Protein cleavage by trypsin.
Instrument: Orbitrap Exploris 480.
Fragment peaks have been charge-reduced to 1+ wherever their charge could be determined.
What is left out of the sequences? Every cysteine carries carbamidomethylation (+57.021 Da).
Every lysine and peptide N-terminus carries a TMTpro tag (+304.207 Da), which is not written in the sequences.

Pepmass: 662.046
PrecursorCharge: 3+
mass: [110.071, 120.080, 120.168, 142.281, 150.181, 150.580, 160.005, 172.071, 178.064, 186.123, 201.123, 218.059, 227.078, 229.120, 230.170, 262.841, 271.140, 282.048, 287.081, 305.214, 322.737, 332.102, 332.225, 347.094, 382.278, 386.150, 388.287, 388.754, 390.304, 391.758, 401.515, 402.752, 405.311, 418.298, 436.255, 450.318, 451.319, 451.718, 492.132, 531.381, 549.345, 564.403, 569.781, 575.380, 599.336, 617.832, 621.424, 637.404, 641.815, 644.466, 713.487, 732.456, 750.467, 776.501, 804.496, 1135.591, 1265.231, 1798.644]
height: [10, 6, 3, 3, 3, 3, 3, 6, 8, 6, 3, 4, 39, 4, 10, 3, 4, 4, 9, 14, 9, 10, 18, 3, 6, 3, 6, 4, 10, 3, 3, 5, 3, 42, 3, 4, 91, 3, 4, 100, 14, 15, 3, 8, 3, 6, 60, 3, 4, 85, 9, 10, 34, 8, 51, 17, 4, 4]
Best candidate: IILCCGNVEGIK (confident)
Elemental formula: C74[13C]14H152N18[15N]4O24S2
Theoretical neutral mass: 1983.1142 Da
Explained intensity: 69%
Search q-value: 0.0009
Annotated peaks:
172.07 internal GN
218.06 internal CG
271.14 internal GNV
305.21 whole tag
332.10 internal CGN
390.30 a1
418.30 b1
451.32 y1
492.13 internal CCGN
531.38 b2
564.40 y2
621.42 y3
644.47 b3
732.46 y4-H2O
750.47 y4
776.50 a4
804.50 b4
1135.59 b7